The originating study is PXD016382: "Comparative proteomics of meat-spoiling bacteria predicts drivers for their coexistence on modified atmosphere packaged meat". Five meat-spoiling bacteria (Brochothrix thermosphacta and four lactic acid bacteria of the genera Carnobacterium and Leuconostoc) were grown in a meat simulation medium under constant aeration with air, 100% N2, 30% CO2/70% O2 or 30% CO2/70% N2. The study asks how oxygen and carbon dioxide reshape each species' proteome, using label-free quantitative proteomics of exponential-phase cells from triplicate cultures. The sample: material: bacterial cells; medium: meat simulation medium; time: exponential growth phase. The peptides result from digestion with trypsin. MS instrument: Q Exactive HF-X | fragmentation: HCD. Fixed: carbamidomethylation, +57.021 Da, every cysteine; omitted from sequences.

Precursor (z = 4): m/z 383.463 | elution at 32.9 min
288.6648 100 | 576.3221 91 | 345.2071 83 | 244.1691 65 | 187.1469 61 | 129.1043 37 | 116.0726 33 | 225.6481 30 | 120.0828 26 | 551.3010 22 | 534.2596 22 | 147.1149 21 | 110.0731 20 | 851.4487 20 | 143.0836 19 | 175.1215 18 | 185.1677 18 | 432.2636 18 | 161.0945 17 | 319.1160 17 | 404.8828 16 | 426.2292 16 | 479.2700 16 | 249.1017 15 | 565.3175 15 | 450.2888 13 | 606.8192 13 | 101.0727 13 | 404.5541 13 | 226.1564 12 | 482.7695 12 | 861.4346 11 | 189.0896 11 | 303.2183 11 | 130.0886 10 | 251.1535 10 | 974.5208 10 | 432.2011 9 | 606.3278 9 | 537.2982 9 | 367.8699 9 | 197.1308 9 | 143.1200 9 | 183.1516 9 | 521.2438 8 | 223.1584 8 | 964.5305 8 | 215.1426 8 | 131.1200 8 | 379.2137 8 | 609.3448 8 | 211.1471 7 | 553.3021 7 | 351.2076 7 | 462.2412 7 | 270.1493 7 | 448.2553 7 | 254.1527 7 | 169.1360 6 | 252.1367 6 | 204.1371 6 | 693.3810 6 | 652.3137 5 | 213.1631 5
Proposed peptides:
  STIQHLGTQDFKR - almost certain
Intensity explained: 26%
Backbone bonds with an ion: 9 of 12
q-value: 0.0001
Protein: Peptidyl-tRNA hydrolase (pth, A0A1D2L0H7)
Position in protein: 116-128
Taxon: Brochothrix thermosphacta
Measured neutral mass: 1529.823 Da
Labelled peaks:
175.1215: y1
303.2183: y2
450.2888: y3
225.6481: y3^2
565.3175: y4
693.3810: y5
851.4487: y7
426.2292: y7^2
964.5305: y8
482.7695: y8^2
551.3010: y9^2
367.8699: y9^3
448.2553: y11^3
189.0896: b2
606.3278: y10-H2O^2
606.8192: y10-NH3^2
161.0945: a2
379.2137: IQH internal
101.0727: imm. Q
110.0731: imm. H
120.0828: imm. F